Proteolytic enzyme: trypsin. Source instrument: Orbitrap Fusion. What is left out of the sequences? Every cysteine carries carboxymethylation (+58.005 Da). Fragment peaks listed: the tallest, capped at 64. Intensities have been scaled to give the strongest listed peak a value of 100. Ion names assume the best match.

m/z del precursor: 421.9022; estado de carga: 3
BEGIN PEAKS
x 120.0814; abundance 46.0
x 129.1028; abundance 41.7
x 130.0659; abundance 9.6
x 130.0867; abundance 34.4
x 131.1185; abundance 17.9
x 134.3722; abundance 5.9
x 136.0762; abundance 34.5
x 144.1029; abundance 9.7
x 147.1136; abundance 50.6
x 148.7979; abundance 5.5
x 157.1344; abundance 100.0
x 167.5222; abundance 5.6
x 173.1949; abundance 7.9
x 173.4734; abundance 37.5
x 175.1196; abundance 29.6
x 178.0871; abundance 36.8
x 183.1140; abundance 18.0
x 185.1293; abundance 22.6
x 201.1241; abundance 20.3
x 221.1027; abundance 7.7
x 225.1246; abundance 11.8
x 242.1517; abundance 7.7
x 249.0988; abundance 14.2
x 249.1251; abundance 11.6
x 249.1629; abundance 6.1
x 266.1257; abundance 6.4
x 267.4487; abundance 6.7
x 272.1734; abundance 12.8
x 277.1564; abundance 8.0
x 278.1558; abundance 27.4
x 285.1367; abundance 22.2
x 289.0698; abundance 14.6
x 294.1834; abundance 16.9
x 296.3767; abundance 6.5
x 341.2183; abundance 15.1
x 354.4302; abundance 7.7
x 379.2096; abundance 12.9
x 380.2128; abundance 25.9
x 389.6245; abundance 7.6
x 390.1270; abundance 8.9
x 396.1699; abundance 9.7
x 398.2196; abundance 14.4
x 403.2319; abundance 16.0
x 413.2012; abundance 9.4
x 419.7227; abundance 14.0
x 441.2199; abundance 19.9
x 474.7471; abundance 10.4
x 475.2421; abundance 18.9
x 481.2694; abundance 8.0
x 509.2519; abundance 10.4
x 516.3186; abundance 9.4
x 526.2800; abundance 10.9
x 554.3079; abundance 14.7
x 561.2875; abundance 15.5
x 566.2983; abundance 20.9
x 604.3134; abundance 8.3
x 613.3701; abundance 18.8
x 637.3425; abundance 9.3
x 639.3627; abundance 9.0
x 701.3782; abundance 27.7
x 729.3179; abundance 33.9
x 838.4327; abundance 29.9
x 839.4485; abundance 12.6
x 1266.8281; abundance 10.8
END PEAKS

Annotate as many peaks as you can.
147.1136 y1 | 278.1558 y2 | 441.2199 y3 | 554.3079 y4 | 701.3782 y5 | 838.4327 y6 | 419.7227 y6++ | 185.1293 b2 | 129.1028 y1-H2O | 130.0867 y1-NH3 | 475.2421 y7-NH3++ | 157.1344 a2 | 379.2096 internal LQH | 398.2196 internal HFI | 526.2800 internal LQHF | 561.2875 internal HFIY | 120.0814 imm. F | 136.0762 imm. Y

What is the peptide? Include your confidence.
1. ALLQHFIYMK (high)

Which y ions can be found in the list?
y1, y2, y3, y4, y5 and y6.

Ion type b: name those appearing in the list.
b2.

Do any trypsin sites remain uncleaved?
The peptide contains none.